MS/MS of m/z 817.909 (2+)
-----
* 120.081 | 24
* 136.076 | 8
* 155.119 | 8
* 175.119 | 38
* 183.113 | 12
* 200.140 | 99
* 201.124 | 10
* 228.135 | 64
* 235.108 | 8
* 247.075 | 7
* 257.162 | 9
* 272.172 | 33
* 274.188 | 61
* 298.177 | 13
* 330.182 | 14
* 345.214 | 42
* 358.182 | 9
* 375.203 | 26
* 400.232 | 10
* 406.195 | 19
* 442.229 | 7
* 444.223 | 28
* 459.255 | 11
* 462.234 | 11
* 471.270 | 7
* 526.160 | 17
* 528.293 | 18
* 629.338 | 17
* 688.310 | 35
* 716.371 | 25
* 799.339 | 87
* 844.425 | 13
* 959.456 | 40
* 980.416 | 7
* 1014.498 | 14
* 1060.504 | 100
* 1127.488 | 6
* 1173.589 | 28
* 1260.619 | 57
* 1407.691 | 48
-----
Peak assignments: 120.081 -> immonium F; 175.119 -> y1; 183.113 -> int(SI-H2O); 200.140 -> a2; 201.124 -> int(SI); 228.135 -> b2; 235.108 -> int(FS); 272.172 -> y2; 375.203 -> b3; 400.232 -> y3; 444.223 -> b4-H2O; 462.234 -> b4; 471.270 -> y4; 528.293 -> y5; 629.338 -> y6; 716.371 -> y7; 844.425 -> y8; 959.456 -> y9; 1060.504 -> y10; 1173.589 -> y11; 1260.619 -> y12; 1407.691 -> y13
Best hit: NIFSITS(fo)QSTGAQPR
Match confidence: probable
Modified residues: formylation on S7; Intensity explained: 66%; Observed mass: 1633.803 Da; Residues the ladder does not order: N1-I2

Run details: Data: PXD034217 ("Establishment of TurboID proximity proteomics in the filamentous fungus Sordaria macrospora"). The sample is from Sordaria macrospora. The study establishes TurboID-based proximity labeling (BioID) in the filamentous fungus Sordaria macrospora, using the STRIPAK complex interactor SCI1 as bait. Four biological replicates of a deletion strain complemented with SCI1-TurboID and four of a control strain expressing free TurboID were biotin-boosted, and biotinylated proteins were affinity-enriched and quantified label-free. Recorded for this sample: material: mycelium; medium: Sordaria Westergaard's medium with 50 nM biotin and 40 mg/L arginine; time: 4 days growth; treatment: biotin boost 10 µM, 30 min; extract: biotin affinity purification (Strep-Tactin). Digestion: trypsin. Analysis was carried out on Q Exactive HF. Peaks come from MaxQuant's processed lists, in which most multiply charged fragments are given as 1+.